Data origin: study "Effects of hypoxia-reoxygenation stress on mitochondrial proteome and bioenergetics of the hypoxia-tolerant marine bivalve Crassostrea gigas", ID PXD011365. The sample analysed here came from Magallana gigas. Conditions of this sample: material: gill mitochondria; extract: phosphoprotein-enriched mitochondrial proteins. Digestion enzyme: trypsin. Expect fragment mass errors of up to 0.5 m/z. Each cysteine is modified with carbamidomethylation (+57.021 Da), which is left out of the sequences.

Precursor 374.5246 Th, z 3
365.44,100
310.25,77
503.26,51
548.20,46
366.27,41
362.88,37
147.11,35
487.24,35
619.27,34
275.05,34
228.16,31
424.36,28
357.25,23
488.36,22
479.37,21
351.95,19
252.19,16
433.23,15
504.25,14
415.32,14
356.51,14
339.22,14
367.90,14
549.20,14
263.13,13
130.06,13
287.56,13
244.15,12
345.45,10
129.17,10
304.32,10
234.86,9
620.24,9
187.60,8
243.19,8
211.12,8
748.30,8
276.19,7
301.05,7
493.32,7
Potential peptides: {"RFEDAEVQK": "confident"}
Modifications: none
Mass error: +0.6 ppm
Bond coverage: 6 of 8
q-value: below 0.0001
Order not shown by the fragments: R1-E3
Annotated peaks:
y1-NH3 130.06
y1 147.11
y3++ 187.60
y4-H2O++ 243.19
y4++ 252.19
y2 or b4++ 275.05
y5++ 287.56
b5-H2O++ 301.05
b5++ 310.25
y6++ 345.45
y3-NH3 357.25
b7-H2O++ or b3-H2O 415.32
b7++ 424.36
b3 433.23
b8-H2O++ 479.37
y4 503.26
y4 iso1 504.25
b4 548.20
b4 iso1 549.20
b5 619.27
b5 iso1 620.24
b6 748.30